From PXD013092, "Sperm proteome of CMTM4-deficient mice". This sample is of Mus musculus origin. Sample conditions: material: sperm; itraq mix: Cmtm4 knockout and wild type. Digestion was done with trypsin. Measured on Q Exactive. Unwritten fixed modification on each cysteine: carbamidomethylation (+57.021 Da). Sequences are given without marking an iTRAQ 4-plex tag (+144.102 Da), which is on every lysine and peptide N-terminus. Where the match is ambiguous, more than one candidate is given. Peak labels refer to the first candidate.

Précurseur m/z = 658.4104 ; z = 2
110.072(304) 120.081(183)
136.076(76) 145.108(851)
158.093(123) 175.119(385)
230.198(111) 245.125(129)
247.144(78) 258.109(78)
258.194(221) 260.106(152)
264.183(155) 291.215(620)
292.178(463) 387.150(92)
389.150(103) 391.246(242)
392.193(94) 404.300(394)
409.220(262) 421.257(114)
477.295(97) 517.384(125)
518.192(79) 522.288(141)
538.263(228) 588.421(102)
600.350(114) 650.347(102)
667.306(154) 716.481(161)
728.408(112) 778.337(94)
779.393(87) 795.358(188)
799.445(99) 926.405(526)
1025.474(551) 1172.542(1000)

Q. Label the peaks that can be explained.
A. y1+ +K at 291.22 | y2+ +L at 404.30 | y3+ +I at 517.38 | y4+ +A at 588.42 | y6+ +GA at 716.48 | b1+ +I at 258.19 | b4+ +IND at 600.35 | b6+ +GA at 728.41 | b7+ +A at 799.45 | a1+ at 230.20 | intact tag at 145.11

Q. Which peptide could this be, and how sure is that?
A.
#1 IINDGAAILK | 99%